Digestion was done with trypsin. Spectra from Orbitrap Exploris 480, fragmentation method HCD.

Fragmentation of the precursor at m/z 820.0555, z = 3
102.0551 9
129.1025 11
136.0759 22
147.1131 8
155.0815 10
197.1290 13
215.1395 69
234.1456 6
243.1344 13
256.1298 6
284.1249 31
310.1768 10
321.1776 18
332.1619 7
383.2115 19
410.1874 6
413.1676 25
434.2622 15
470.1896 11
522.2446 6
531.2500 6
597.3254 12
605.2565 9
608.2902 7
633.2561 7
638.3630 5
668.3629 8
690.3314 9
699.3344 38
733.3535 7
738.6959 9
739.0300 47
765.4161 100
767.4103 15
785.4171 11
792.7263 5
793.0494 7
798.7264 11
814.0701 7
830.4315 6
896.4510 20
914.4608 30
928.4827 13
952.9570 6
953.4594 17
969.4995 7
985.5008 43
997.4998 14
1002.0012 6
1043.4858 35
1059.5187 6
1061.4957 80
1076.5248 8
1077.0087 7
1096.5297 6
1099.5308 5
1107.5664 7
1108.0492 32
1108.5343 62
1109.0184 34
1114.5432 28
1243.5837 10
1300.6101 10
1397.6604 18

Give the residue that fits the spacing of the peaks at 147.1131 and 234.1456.
Spacing 87.0325 -> serine (S), residue mass 87.0320.

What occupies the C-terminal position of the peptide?
Residue: lysine (K).

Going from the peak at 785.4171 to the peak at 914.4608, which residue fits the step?
Taking the difference yields 129.0437, in agreement with glutamate (E), residue mass 129.0426.

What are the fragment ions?
765.42 (y7), 1061.50 (b9), 215.14 (a2), 985.50 (y9), 699.33 (y13 2+), 1043.49 (b9-H2O), 284.12 (internal PGE), 914.46 (b8), 1114.54 (y10), 413.17 (internal PGEE), 136.08 (imm Y), 896.45 (b8-H2O), 383.21 (y7 2+), 321.18 (y3), 1397.66 (y13), 434.26 (y4), 767.41 (b7-H2O), 997.50 (b9-CH4SO), 928.48 (y8), 243.13 (b2), 597.33 (y5), 785.42 (b7), 470.19 (internal PGEEG), 798.73 (precursor-CH4SO 3+), 129.10 (y1-H2O), 1243.58 (y11), 1300.61 (y12), 155.08 (internal PG), 102.06 (a1), 690.33 (y13-H2O 2+), 147.11 (y1), 668.36 (y6), 332.16 (internal YPA), 633.26 (internal PGEEGY), 608.29 (b11 2+), 522.24 (b9-H2O 2+), 1096.53 (y10-H2O), 531.25 (b9 2+), 234.15 (y2), 638.36 (b6-H2O)

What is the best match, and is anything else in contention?
EISGRLEEM(ox)PGEEGYPAYLSSK
Estimated probability: 99%
Also possible: none in contention

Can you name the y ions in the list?
y1, y2, y3, y4, y5, y6, y7, y8, y9, y10, y11, y12 and y13.

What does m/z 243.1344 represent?
Peak at m/z 243.1344, assigned b2: the first 2 residues (EI), charge 1+.

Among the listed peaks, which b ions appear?
b2, b7, b8, b9 and b11.